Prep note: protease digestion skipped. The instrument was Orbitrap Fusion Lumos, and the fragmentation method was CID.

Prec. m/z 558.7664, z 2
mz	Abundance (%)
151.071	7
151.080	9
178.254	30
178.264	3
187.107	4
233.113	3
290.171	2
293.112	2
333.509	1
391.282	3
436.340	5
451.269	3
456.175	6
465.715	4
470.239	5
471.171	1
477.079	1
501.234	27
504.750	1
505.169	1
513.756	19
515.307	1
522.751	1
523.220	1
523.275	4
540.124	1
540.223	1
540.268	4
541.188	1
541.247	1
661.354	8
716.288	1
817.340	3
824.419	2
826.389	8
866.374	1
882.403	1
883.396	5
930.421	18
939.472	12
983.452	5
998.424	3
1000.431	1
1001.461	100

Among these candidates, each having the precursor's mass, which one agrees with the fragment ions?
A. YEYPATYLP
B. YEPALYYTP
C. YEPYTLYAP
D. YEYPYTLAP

Result: D, YEYPYTLAP. Matches among the b and y ions: 5 for A, 3 for B, 5 for C and 9 for D.

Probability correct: 99%
Ions assigned: {"187.107": "y2", "661.354": "y6", "824.419": "y7", "293.112": "b2", "456.175": "b3", "716.288": "b5", "817.340": "b6", "930.421": "b7", "1001.461": "b8", "983.452": "b8-H2O"}